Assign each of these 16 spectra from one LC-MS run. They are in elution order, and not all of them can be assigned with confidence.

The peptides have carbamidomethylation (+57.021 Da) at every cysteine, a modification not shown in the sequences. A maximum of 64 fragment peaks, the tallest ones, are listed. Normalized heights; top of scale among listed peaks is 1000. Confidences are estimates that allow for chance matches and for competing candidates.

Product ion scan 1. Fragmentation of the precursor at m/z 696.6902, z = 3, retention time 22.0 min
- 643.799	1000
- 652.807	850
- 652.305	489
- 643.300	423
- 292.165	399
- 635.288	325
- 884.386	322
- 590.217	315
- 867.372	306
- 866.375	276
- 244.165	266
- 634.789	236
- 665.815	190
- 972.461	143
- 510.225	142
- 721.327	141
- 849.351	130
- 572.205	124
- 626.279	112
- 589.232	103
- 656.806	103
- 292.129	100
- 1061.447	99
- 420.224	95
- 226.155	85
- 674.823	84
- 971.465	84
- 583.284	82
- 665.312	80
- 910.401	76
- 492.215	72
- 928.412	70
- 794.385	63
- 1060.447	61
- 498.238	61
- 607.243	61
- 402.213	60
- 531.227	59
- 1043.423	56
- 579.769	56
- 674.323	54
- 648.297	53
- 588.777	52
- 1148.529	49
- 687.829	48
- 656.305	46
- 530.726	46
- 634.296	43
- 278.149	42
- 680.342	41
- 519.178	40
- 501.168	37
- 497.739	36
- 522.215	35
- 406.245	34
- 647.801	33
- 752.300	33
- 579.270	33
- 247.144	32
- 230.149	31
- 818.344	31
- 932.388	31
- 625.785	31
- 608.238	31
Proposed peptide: TKSPSSPAPSSSTSTDAPVKR, 60%
Identified fragments:
m/z 230.149: b2
m/z 643.300: b14-NH3++

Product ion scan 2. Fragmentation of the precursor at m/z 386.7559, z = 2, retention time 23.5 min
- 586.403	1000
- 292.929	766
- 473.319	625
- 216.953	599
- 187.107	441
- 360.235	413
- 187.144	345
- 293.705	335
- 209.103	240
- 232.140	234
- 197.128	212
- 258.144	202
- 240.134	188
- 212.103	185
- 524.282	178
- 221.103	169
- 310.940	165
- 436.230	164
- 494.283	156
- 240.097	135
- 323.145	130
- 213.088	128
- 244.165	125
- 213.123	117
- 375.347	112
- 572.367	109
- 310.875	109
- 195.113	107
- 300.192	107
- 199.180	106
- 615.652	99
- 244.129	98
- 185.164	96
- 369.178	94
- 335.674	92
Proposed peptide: SVLLKGR, 95%
Calculated monoisotopic mass: 771.4967 Da
Precursor mass error: +0.7 ppm
Source protein: NADH-ubiquinone oxidoreductase chain 2 (CTHT_m000270, G1DJ98)
Identified fragments:
m/z 232.140: y2
m/z 360.235: y3
m/z 473.319: y4
m/z 586.403: y5
m/z 293.705: y5++
m/z 187.107: b2
m/z 300.192: b3

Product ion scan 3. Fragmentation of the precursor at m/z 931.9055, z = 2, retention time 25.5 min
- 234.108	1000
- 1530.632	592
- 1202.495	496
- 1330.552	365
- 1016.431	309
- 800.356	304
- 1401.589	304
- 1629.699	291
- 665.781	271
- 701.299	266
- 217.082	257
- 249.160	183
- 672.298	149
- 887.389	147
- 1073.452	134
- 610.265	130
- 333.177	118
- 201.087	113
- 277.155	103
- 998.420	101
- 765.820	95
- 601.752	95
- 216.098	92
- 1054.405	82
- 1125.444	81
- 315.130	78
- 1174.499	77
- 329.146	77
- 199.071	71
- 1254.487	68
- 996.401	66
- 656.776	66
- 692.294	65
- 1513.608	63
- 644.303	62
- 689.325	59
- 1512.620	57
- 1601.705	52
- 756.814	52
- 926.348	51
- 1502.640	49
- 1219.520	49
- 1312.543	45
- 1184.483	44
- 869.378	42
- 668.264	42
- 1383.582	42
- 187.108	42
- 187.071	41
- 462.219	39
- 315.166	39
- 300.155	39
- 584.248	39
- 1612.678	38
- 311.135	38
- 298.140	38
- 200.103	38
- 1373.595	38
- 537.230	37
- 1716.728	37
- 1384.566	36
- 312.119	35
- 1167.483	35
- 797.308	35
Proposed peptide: YLEEHQSEGEQAEVSQ, 99%
Calculated monoisotopic mass: 1861.7966 Da
Precursor mass error: -0.1 ppm
Source protein: Gamma-butyrobetaine hydroxylase-like protein (CTHT_0019990, G0S378)
Identified fragments:
m/z 234.108: y2
m/z 333.177: y3
m/z 462.219: y4
m/z 277.155: b2
m/z 672.298: b5
m/z 800.356: b6
m/z 887.389: b7
m/z 1016.431: b8
m/z 1073.452: b9
m/z 537.230: b9++
m/z 1202.495: b10
m/z 601.752: b10++
m/z 1330.552: b11
m/z 665.781: b11++
m/z 1401.589: b12
m/z 701.299: b12++
m/z 1530.632: b13
m/z 765.820: b13++
m/z 1629.699: b14
m/z 1716.728: b15
m/z 216.098: y2-H2O
m/z 217.082: y2-NH3
m/z 315.166: y3-H2O
m/z 869.378: b7-H2O
m/z 998.420: b8-H2O
m/z 1184.483: b10-H2O
m/z 1312.543: b11-H2O
m/z 656.776: b11-H2O++
m/z 1383.582: b12-H2O
m/z 1384.566: b12-NH3
m/z 692.294: b12-H2O++
m/z 1512.620: b13-H2O
m/z 1513.608: b13-NH3
m/z 756.814: b13-H2O++
m/z 1612.678: b14-NH3
m/z 249.160: a2
m/z 644.303: a5
m/z 1174.499: a10
m/z 1373.595: a12
m/z 1502.640: a13
m/z 1601.705: a14
m/z 187.071: int. EG
m/z 187.108: int. VS
m/z 200.103: int. QA
m/z 201.087: int. AE
m/z 300.155: int. AEV
m/z 311.135: int. EQA-H2O
m/z 315.130: int. GEQ
m/z 329.146: int. EQA

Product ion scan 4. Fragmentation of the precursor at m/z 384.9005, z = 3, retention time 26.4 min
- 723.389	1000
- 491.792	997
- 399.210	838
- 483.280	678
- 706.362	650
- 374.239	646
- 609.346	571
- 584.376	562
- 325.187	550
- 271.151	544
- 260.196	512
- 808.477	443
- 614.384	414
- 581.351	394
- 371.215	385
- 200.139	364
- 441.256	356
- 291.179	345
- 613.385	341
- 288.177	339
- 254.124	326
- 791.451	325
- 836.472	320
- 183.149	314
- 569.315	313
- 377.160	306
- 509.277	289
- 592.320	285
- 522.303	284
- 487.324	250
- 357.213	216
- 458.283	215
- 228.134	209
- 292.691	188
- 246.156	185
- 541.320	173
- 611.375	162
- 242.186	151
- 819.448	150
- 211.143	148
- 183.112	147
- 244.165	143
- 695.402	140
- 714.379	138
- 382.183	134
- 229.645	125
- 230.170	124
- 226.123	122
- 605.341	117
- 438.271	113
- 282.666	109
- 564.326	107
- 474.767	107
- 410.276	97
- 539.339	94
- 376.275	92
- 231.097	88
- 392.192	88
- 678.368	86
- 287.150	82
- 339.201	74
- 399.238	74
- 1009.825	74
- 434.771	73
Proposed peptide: GINRQPINLK, 99%
Calculated monoisotopic mass: 1151.6775 Da
Precursor mass error: +1.9 ppm
Source protein: dynamin GTPase (CTHT_0059440, G0SER5)
Identified fragments:
m/z 260.196: y2
m/z 374.239: y3
m/z 487.324: y4
m/z 244.165: y4++
m/z 584.376: y5
m/z 292.691: y5++
m/z 434.771: y7++
m/z 491.792: y8++
m/z 441.256: b4
m/z 569.315: b5
m/z 242.186: y2-H2O
m/z 357.213: y3-NH3
m/z 695.402: y6-NH3
m/z 483.280: y8-NH3++
m/z 541.320: a5
m/z 325.187: int. PIN
m/z 339.201: int. QPI
m/z 399.210: int. NRQ
m/z 438.271: int. PINL

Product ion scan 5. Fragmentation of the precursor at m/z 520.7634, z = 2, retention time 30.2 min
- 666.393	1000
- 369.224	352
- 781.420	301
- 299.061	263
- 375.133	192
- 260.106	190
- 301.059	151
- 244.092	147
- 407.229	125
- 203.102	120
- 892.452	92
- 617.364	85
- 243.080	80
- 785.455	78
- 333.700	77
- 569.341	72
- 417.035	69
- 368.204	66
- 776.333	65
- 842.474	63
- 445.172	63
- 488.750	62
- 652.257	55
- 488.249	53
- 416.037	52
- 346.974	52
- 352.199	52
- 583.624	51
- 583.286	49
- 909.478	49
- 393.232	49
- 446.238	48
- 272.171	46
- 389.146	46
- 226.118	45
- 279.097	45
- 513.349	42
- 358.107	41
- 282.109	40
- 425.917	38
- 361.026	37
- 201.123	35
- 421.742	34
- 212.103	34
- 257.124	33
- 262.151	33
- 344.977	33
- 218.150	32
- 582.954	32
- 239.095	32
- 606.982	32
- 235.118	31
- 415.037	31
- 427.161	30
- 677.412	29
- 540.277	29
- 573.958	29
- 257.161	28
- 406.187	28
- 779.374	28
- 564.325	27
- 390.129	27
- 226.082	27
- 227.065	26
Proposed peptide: MQDPSIPPR, 99%
Calculated monoisotopic mass: 1039.5121 Da
Precursor mass error: +0.2 ppm
Source protein: 2-oxoisovalerate dehydrogenase subunit alpha (CTHT_0043530, G0S8V2)
Identified fragments:
m/z 272.171: y2
m/z 369.224: y3
m/z 569.341: y5
m/z 666.393: y6
m/z 333.700: y6++
m/z 781.420: y7
m/z 909.478: y8
m/z 260.106: b2
m/z 375.133: b3
m/z 352.199: y3-NH3
m/z 892.452: y8-NH3
m/z 446.238: y8-H2O++
m/z 243.080: b2-NH3
m/z 358.107: b3-NH3
m/z 201.123: int. SI
m/z 244.092: int. QD

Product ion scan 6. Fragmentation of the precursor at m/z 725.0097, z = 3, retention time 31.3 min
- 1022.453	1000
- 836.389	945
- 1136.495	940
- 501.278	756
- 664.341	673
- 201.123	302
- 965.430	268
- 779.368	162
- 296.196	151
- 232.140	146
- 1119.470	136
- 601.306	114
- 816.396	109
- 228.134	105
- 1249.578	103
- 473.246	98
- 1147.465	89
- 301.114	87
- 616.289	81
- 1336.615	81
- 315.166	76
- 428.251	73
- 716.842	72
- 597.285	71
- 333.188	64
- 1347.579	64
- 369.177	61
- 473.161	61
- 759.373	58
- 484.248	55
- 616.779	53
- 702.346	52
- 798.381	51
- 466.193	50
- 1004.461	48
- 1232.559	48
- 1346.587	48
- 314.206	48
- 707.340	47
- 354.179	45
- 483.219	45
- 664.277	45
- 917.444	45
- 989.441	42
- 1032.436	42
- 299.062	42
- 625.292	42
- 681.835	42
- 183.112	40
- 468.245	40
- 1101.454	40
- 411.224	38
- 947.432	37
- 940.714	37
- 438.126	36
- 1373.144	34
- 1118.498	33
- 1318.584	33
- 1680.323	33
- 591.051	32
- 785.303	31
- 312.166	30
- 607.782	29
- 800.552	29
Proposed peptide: LSSDEKFGFGTSTGGTGAGSPGR, 90%
Calculated monoisotopic mass: 2172.0083 Da
Precursor mass error: -0.5 ppm
Source protein: Putative ER membrane protein (CTHT_0037980, G0S890)
Identified fragments:
m/z 232.140: y2
m/z 473.246: y5
m/z 601.306: y7
m/z 702.346: y8
m/z 759.373: y9
m/z 816.396: y10
m/z 917.444: y11
m/z 201.123: b2
m/z 312.166: y3-NH3
m/z 798.381: y10-H2O
m/z 183.112: b2-H2O
Probably co-isolated: LSINGEGDYPATGR/2 at m/z 725.35, with b3 314.206, y3 333.188, b4 428.251, y5 501.278, y6 664.341, y7 779.368, y8 836.389, y9 965.430, y10 1022.453, y11 1136.495, y12 1249.578, y13 1336.615

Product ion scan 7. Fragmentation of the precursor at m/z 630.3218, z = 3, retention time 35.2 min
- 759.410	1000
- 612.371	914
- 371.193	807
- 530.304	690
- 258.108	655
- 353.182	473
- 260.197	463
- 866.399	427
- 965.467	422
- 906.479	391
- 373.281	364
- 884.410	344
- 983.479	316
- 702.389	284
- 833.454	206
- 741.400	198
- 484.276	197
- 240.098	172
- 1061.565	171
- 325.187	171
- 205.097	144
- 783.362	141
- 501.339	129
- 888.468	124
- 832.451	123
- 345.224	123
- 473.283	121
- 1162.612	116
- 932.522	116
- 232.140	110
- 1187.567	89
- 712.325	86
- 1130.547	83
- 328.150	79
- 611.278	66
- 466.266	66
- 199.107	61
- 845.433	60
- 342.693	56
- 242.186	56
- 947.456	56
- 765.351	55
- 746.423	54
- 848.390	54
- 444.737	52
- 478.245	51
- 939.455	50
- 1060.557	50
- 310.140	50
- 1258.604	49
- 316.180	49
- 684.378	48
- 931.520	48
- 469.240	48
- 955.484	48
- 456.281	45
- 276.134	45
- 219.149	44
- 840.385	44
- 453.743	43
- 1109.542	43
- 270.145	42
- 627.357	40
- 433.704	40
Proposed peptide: SSLGEHTATVFGATGQLGR, 99%
Calculated monoisotopic mass: 1887.9439 Da
Precursor mass error: -0.2 ppm
Source protein: NADH dehydrogenase (Ubiquinone)-like protein (CTHT_0048740, G0SB35)
Identified fragments:
m/z 232.140: y2
m/z 345.224: y3
m/z 473.283: y4
m/z 530.304: y5
m/z 316.180: y6++
m/z 702.389: y7
m/z 759.410: y8
m/z 906.479: y9
m/z 453.743: y9++
m/z 611.278: b6
m/z 712.325: b7
m/z 783.362: b8
m/z 884.410: b9
m/z 983.479: b10
m/z 1130.547: b11
m/z 1187.567: b12
m/z 1258.604: b13
m/z 684.378: y7-H2O
m/z 342.693: y7-H2O++
m/z 741.400: y8-H2O
m/z 888.468: y9-H2O
m/z 444.737: y9-H2O++
m/z 270.145: b3-H2O
m/z 765.351: b8-H2O
m/z 866.399: b9-H2O
m/z 433.704: b9-H2O++
m/z 965.467: b10-H2O
m/z 955.484: a10
m/z 205.097: int. FG
m/z 276.134: int. FGA

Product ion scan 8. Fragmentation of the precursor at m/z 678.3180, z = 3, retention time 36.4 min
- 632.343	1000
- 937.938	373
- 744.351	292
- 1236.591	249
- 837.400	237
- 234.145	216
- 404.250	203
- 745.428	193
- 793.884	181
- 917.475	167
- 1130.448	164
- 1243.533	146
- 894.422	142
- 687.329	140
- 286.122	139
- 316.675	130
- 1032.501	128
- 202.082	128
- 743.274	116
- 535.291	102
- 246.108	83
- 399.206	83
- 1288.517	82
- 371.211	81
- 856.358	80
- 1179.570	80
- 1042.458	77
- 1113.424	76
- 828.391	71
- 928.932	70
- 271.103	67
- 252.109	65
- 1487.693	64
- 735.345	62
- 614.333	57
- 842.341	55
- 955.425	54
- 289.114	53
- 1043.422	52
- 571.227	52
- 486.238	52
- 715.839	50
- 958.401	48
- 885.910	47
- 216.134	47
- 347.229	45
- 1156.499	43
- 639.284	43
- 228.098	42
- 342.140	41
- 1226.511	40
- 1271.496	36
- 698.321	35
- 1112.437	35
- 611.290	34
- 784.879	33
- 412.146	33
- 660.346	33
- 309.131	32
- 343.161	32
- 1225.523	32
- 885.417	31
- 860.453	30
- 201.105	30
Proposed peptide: SASNSVGGHGFDGDIPMGLSK, 99%
Calculated monoisotopic mass: 2031.9320 Da
Precursor mass error: +0.1 ppm
Source protein: Exocyst complex component EXO84 (CTHT_0034630, G0S6E5)
Identified fragments:
m/z 234.145: y2
m/z 347.229: y3
m/z 404.250: y4
m/z 535.291: y5
m/z 632.343: y6
m/z 316.675: y6++
m/z 745.428: y7
m/z 860.453: y8
m/z 917.475: y9
m/z 1032.501: y10
m/z 1179.570: y11
m/z 1236.591: y12
m/z 687.329: y13++
m/z 715.839: y14++
m/z 1487.693: y15
m/z 744.351: y15++
m/z 793.884: y16++
m/z 837.400: y17++
m/z 894.422: y18++
m/z 937.938: y19++
m/z 246.108: b3
m/z 1288.517: b14
m/z 216.134: y2-H2O
m/z 614.333: y6-H2O
m/z 735.345: y15-H2O++
m/z 784.879: y16-H2O++
m/z 828.391: y17-H2O++
m/z 885.417: y18-H2O++
m/z 885.910: y18-NH3++
m/z 928.932: y19-H2O++
m/z 228.098: b3-H2O
m/z 342.140: b4-H2O
m/z 1271.496: b14-NH3
m/z 202.082: int. SN
m/z 252.109: int. GGH
m/z 271.103: int. SNS-H2O
m/z 286.122: int. PMG
m/z 289.114: int. SNS
m/z 309.131: int. GGHG
m/z 399.206: int. IPMG
m/z 486.238: int. PMGLS

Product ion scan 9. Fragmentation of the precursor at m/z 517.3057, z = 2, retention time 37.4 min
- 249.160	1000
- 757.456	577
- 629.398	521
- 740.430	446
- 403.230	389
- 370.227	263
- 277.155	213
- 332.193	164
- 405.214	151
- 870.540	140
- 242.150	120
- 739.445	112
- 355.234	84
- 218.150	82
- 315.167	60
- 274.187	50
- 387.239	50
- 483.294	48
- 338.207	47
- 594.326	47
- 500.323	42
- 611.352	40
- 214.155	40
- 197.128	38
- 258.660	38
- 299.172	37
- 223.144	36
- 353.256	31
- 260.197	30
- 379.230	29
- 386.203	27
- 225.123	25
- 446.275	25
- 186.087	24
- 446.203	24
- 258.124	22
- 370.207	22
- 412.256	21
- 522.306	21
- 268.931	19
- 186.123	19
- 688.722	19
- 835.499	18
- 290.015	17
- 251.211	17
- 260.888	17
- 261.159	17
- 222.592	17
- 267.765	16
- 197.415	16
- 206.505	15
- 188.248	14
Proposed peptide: YLQLLANAK, 99%
Calculated monoisotopic mass: 1032.5968 Da
Precursor mass error: +0.1 ppm
Source protein: Uncharacterized protein (CTHT_0060200, G0SEZ1)
Identified fragments:
m/z 218.150: y2
m/z 332.193: y3
m/z 403.230: y4
m/z 258.660: y5++
m/z 629.398: y6
m/z 757.456: y7
m/z 379.230: y7++
m/z 870.540: y8
m/z 277.155: b2
m/z 405.214: b3
m/z 315.167: y3-NH3
m/z 386.203: y4-NH3
m/z 740.430: y7-NH3
m/z 249.160: a2
m/z 186.087: int. AN
m/z 214.155: int. LQ-CO
m/z 242.150: int. LQ
m/z 299.172: int. LAN
m/z 355.234: int. LQL
m/z 370.207: int. LANA
m/z 412.256: int. LLAN

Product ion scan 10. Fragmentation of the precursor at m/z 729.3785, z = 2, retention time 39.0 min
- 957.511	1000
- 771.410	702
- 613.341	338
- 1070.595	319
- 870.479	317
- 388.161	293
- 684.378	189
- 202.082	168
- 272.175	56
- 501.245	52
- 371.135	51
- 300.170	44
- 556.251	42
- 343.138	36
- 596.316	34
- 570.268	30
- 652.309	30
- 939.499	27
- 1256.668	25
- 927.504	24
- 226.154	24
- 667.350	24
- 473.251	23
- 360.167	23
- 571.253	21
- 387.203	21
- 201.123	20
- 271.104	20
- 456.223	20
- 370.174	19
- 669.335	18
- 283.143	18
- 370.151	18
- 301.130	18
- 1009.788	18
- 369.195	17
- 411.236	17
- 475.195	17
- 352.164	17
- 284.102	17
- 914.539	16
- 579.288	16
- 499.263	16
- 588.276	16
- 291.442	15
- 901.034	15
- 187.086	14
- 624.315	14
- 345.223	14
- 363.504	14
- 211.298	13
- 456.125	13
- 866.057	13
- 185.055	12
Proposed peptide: SNWLSVSAPNGGIR, 99%
Calculated monoisotopic mass: 1456.7423 Da
Precursor mass error: +0.1 ppm
Source protein: GOLD domain-containing protein (CTHT_0045130, G0S9A5)
Identified fragments:
m/z 345.223: y3
m/z 613.341: y6
m/z 684.378: y7
m/z 771.410: y8
m/z 870.479: y9
m/z 957.511: y10
m/z 1070.595: y11
m/z 1256.668: y12
m/z 202.082: b2
m/z 388.161: b3
m/z 501.245: b4
m/z 588.276: b5
m/z 499.263: y5-NH3
m/z 596.316: y6-NH3
m/z 667.350: y7-NH3
m/z 939.499: y10-H2O
m/z 185.055: b2-NH3
m/z 370.151: b3-H2O
m/z 371.135: b3-NH3
m/z 570.268: b5-H2O
m/z 571.253: b5-NH3
m/z 669.335: b6-H2O
m/z 360.167: a3
m/z 473.251: a4
m/z 201.123: int. LS
m/z 272.175: int. WL-CO
m/z 300.170: int. WL
m/z 301.130: int. NW
m/z 369.195: int. WLS-H2O
m/z 370.174: int. SAPN
m/z 387.203: int. WLS

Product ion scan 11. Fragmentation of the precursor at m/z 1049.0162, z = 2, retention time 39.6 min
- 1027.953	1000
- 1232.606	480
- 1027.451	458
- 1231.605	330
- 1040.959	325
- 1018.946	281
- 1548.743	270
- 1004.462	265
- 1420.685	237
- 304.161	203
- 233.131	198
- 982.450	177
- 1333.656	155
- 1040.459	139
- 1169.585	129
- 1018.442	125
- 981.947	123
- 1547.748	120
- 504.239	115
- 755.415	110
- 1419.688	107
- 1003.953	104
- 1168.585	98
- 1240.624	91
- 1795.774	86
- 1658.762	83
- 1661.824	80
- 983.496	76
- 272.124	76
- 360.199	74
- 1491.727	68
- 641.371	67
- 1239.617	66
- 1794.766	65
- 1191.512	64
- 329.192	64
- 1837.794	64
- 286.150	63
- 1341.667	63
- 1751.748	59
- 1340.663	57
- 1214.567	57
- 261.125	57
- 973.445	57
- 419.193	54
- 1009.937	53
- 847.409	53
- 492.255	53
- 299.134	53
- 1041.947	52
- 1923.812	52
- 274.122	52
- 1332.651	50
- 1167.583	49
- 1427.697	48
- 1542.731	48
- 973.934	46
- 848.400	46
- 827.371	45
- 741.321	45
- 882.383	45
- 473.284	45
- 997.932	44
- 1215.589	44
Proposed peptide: TSTFLGASTPYTDNPALANR, 90%
Calculated monoisotopic mass: 2096.0174 Da
Precursor mass error: +0.2 ppm
Source protein: chitin synthase (CTHT_0030060, G0S3N8)
Identified fragments:
m/z 360.199: y3
m/z 473.284: y4
m/z 641.371: y6
m/z 755.415: y7
m/z 1231.605: y11
m/z 1332.651: y12
m/z 1419.688: y13
m/z 1547.748: y15
m/z 1214.567: y11-NH3
m/z 272.124: b3-H2O
m/z 419.193: b4-H2O
m/z 1232.606: y11 iso1

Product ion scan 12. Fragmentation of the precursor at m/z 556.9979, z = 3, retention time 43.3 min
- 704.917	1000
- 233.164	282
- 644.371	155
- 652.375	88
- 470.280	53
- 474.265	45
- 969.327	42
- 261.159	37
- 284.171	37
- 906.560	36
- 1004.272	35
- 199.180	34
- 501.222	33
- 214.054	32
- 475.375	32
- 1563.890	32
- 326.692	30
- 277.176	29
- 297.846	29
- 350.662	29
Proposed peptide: FIPLREGVLGLEAVR, 60%
Identified fragments:
m/z 474.265: y4
m/z 644.371: y6
m/z 704.917: y13++
m/z 470.280: y13+++
m/z 261.159: b2
m/z 233.164: a2
m/z 652.375: int. PLREGV

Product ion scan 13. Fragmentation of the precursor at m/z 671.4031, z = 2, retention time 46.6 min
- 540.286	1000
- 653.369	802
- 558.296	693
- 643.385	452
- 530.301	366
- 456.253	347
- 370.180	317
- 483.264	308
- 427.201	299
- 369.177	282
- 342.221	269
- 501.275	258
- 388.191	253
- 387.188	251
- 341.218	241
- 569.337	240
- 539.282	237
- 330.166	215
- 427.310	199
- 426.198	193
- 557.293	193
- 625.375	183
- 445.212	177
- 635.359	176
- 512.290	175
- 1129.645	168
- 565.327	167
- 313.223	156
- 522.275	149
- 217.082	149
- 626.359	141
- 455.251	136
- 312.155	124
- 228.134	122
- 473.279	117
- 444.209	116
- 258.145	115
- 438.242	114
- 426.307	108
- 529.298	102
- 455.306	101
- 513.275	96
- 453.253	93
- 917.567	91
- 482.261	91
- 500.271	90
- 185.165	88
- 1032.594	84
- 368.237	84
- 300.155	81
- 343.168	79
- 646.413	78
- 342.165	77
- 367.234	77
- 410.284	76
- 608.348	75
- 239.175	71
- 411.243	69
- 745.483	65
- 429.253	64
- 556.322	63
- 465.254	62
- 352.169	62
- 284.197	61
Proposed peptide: VLPDTAVLSSVLK, 90%
Calculated monoisotopic mass: 1340.7915 Da
Precursor mass error: +0.1 ppm
Source protein: Ubiquitin-like domain-containing protein (CTHT_0001840, G0RZ63)
Identified fragments:
m/z 646.413: y6
m/z 745.483: y7
m/z 917.567: y9
m/z 1032.594: y10
m/z 1129.645: y11
m/z 565.327: y11++
m/z 556.322: y11-H2O++
m/z 185.165: a2

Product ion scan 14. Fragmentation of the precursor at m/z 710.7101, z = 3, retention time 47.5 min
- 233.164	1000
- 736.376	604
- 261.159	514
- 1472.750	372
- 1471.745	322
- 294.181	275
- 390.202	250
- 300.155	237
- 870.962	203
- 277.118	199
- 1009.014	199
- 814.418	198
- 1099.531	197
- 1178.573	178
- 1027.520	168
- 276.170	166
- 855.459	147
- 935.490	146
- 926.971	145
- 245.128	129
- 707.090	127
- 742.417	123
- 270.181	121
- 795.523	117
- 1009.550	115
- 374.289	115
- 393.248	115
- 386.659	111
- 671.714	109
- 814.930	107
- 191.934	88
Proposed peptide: LFELGVPFKEDTPTYVFK, 99%
Calculated monoisotopic mass: 2129.1085 Da
Precursor mass error: -0.0 ppm
Source protein: Peroxidase (CTHT_0054130, G0SBM7)
Identified fragments:
m/z 294.181: y2
m/z 393.248: y3
m/z 855.459: y7
m/z 1099.531: y9
m/z 1471.745: y12
m/z 736.376: y12++
m/z 814.418: y14++
m/z 870.962: y15++
m/z 935.490: y16++
m/z 1009.014: y17++
m/z 261.159: b2
m/z 390.202: b3
m/z 276.170: y2-H2O
m/z 926.971: y16-NH3++
m/z 233.164: a2
m/z 245.128: int. PF
m/z 270.181: int. LGV
m/z 277.118: int. FE
m/z 300.155: int. ELG
m/z 1472.750: y12 iso1

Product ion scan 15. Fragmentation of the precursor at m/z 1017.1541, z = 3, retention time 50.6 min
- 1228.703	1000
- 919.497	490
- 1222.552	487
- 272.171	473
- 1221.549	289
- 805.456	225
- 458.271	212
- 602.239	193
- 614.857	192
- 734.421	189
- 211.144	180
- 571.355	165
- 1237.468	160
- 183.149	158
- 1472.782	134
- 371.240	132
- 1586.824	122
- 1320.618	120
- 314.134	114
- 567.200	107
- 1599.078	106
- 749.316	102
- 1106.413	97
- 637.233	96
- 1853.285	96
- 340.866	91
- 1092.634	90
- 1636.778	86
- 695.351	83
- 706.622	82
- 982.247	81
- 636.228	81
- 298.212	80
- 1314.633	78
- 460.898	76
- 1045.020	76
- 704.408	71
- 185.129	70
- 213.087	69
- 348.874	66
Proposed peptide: SSNPDTPDEYMIIDNEPLVNAYISVPR, 90%
Calculated monoisotopic mass: 3048.4386 Da
Precursor mass error: +0.6 ppm
Source protein: Trafficking protein particle complex subunit (CTHT_0069300, G0SHA4)
Identified fragments:
m/z 272.171: y2
m/z 371.240: y3
m/z 458.271: y4
m/z 571.355: y5
m/z 734.421: y6
m/z 805.456: y7
m/z 919.497: y8
m/z 1228.703: y11
m/z 614.857: y11++
m/z 1586.824: y14
m/z 602.239: b6
m/z 1237.468: b11
m/z 183.149: int. PL-CO
m/z 211.144: int. PL
m/z 213.087: int. PD
m/z 314.134: int. PDT
m/z 636.228: int. PDEYM
m/z 749.316: int. PDEYMI

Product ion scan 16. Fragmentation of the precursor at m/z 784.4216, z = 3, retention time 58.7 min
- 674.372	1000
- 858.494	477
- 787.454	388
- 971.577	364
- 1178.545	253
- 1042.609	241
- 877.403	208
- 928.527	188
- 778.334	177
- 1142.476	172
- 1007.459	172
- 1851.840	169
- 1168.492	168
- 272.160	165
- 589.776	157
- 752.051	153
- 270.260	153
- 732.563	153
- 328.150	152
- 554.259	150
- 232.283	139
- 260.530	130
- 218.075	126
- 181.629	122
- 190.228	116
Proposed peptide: TGYNVNEVFTAIALAIPETSLK, 90%
Calculated monoisotopic mass: 2350.2420 Da
Precursor mass error: +0.4 ppm
Source protein: Vacuolar protein sorting-associated protein 21-like protein (CTHT_0070620, G0SHN0)
Identified fragments:
m/z 674.372: y6
m/z 787.454: y7
m/z 858.494: y8
m/z 971.577: y9
m/z 1042.609: y10
m/z 778.334: b7
m/z 877.403: b8
m/z 1178.545: b11-H2O
m/z 328.150: int. PET

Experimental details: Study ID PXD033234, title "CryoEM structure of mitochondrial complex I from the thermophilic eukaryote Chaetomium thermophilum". Organism(s): Thermochaetoides thermophila. Sample conditions: material: purified mitochondrial complex I. The protein sample was treated with trypsin for digestion. How were the spectra acquired? On Orbitrap Fusion Lumos, using HCD.